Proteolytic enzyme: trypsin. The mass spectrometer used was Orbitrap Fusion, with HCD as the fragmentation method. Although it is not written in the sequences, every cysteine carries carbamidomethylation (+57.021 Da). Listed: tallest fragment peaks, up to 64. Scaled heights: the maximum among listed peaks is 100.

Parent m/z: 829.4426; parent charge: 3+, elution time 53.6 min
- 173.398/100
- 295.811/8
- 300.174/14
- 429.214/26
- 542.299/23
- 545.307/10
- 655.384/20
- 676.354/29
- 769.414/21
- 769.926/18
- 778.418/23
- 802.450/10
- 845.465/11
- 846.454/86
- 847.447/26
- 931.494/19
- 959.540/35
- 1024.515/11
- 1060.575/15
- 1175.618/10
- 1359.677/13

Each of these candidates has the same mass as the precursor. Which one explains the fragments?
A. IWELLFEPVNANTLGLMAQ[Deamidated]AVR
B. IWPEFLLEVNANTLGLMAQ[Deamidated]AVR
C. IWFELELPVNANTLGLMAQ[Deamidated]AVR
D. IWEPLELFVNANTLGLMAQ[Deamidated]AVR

A, IWELLFEPVNANTLGLMAQ[Deamidated]AVR. For the b and y ions, the match counts are 12 for A, 6 for B, 8 for C and 7 for D.

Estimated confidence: 95%
Peak assignments:
b2	300.17
b3	429.21
b4	542.30
y5	545.31
b5	655.38
y6	676.35
y15-18^2	769.41
y15^2	778.42
b6	802.45
y8	846.45
b7	931.49
y9	959.54
y10	1060.58